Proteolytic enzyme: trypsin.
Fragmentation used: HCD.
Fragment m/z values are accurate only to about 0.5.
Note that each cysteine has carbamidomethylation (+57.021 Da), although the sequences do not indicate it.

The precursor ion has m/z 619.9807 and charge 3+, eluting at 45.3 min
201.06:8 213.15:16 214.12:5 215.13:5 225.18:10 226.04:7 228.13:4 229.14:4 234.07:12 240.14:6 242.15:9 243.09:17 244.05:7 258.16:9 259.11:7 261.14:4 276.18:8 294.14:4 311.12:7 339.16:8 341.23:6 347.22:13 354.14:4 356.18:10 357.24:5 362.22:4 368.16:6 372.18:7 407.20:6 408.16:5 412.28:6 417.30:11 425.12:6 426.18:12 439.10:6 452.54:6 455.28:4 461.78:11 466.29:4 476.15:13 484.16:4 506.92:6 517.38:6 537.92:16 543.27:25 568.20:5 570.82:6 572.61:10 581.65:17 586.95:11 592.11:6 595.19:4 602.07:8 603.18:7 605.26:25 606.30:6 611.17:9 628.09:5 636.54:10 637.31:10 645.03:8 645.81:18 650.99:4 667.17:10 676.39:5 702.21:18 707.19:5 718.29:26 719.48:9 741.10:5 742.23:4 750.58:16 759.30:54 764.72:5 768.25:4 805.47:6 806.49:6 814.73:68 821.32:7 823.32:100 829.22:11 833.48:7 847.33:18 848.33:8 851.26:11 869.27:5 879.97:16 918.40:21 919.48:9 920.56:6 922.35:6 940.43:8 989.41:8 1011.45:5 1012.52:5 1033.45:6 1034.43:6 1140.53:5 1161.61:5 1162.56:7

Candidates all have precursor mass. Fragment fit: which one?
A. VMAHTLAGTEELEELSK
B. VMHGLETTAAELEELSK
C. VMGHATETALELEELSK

B
The b and y ion matches total 15 for A, 21 for B and 13 for C.

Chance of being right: 99%
Peak annotations: {"234.07": "y2", "347.22": "y3", "476.15": "y4", "605.26": "y5", "718.29": "y6", "847.33": "y7", "918.40": "y8", "989.41": "y9", "814.73": "y15++", "543.27": "y15+++", "879.97": "y16++", "368.16": "b3", "425.12": "b4", "213.15": "b4++", "667.17": "b6", "768.25": "b7", "869.27": "b8", "940.43": "b9", "1011.45": "b10", "1140.53": "b11", "570.82": "b11++", "426.18": "b8-H2O++", "922.35": "b9-H2O", "461.78": "b9-H2O++", "606.30": "y5 isotope", "719.48": "y6 isotope", "848.33": "y7 isotope", "919.48": "y8 isotope"}